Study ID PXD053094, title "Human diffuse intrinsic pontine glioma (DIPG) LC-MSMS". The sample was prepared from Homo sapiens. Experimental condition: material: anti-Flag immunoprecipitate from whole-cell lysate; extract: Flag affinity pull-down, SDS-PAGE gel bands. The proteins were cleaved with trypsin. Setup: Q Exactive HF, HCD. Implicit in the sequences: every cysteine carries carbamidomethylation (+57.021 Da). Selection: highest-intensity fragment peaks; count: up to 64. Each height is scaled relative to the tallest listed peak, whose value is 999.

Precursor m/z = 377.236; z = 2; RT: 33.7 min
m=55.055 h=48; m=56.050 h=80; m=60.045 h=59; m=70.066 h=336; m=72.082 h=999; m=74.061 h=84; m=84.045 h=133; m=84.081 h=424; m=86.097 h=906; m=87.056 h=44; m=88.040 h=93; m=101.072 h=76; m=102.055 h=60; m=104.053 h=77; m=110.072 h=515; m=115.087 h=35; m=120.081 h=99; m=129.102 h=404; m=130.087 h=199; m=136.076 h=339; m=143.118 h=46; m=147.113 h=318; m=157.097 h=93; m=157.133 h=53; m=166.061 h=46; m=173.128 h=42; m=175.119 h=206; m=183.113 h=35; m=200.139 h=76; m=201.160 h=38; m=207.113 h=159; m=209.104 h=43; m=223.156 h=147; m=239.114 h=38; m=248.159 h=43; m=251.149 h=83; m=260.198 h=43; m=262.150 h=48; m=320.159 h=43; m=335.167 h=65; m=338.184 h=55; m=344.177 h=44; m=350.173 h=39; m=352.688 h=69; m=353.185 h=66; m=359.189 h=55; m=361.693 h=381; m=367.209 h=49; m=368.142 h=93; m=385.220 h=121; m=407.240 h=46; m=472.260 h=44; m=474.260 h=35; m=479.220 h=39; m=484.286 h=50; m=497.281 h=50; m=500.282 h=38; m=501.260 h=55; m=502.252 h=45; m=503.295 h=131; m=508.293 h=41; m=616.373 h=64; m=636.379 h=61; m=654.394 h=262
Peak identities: 72.082 is V immonium, 86.097 is L/I immonium, 110.072 is H immonium, 84.081 is K-NH3 immonium, 129.102 is a2, 147.113 is y1, 654.394 is y6, 130.087 is y1-NH3, 385.220 is y3, 157.097 is b2, 74.061 is T immonium, 636.379 is y6-H2O, 338.184 is internal VHT, 484.286 is y4, 367.209 is y3-H2O, 407.240 is internal GLVH, 248.159 is y2, 239.114 is internal HT
Peptide: VGLVHTK
How sure: 0.99
Modifications: none
Elemental formula: C34H60N10O9
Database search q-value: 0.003
Source protein: SH3 domain-binding protein 4 (SH3BP4, Q9P0V3)
Protein's organism: Homo sapiens